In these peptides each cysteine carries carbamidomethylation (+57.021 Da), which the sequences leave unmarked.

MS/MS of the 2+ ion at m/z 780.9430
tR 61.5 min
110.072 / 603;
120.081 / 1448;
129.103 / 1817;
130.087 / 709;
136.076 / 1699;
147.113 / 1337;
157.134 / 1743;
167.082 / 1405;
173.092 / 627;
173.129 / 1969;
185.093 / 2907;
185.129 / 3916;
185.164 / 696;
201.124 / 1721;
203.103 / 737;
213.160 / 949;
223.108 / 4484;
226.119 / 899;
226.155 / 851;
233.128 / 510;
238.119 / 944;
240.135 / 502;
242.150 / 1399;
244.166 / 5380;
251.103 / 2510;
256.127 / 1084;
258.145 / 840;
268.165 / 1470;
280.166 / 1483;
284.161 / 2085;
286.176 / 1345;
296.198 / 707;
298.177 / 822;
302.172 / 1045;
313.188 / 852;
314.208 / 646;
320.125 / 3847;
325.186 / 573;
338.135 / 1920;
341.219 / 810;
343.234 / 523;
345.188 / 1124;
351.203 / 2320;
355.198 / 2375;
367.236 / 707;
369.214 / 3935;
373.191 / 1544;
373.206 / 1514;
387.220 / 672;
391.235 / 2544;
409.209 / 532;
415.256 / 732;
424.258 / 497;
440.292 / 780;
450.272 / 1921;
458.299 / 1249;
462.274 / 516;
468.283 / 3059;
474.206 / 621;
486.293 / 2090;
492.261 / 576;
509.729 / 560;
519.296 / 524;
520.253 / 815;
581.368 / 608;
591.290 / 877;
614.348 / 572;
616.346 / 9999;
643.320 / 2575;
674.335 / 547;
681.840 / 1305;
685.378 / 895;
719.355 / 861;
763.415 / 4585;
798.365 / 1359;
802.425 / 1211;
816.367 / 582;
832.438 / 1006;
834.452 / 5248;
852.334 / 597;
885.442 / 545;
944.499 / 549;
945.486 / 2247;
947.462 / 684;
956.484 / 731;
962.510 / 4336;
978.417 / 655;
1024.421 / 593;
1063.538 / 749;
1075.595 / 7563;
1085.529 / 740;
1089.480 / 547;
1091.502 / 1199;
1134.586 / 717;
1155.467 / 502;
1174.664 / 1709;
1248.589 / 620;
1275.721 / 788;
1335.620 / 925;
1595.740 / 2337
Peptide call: IATTVLQAFPGAFPK - 0.99
Mods: none | Chemical formula: C75H117N17O19 | Monoisotopic mass: 1559.8712 Da | Error: +0.2 ppm | Backbone bonds with an ion: 13 of 14 | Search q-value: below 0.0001 | Protein match: UDP-N-acetylglucosamine--N-acetylmuramyl-(pentapeptide) pyrophosphoryl-undecaprenol N-acetylglucosamine transferase (murG, Q7N147) | Location: 140-154
Marked peaks:
| m/z | ion |
|---|---|
| 147.113 | y1+ |
| 244.166 | y2+ |
| 391.235 | y3+ |
| 462.274 | y4+ |
| 519.296 | y5+ |
| 616.346 | y6+ |
| 763.415 | y7+ |
| 834.452 | y8+ |
| 962.510 | y9+ |
| 1075.595 | y10+ |
| 1174.664 | y11+ |
| 1275.721 | y12+ |
| 185.129 | b2+ |
| 286.176 | b3+ |
| 387.220 | b4+ |
| 486.293 | b5+ |
| 129.103 | y1-H2O+ |
| 130.087 | y1-NH3+ |
| 226.155 | y2-H2O+ |
| 945.486 | y9-NH3+ |
| 268.165 | b3-H2O+ |
| 369.214 | b4-H2O+ |
| 468.283 | b5-H2O+ |
| 581.368 | b6-H2O+ |
| 157.134 | a2+ |
| 458.299 | a5+ |
| 173.092 | internal AT |
| 173.129 | internal TV-CO |
| 185.093 | internal TT-H2O |
| 185.164 | internal VL-CO |
| 201.124 | internal TV |
| 203.103 | internal TT |
| 213.160 | internal VL |
| 226.119 | internal PGA |
| 242.150 | internal LQ |
| 284.161 | internal TTV-H2O |
| 296.198 | internal TVL-H2O |
| 302.172 | internal TTV |
| 313.188 | internal LQA |
| 314.208 | internal TVL |
| 341.219 | internal VLQ |
| 373.191 | internal AFPG |
| 373.206 | internal ATTV |
| 415.256 | internal TTVL |
| 120.081 | immonium F |

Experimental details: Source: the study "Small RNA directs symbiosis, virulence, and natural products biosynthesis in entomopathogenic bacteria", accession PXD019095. Origin (species): Photorhabdus laumondii. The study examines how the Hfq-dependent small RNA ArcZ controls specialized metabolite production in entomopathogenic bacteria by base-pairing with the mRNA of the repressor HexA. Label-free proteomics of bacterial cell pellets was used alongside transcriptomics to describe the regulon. Protein cleavage by trypsin. The mass spectrometer used for acquisition was Q Exactive.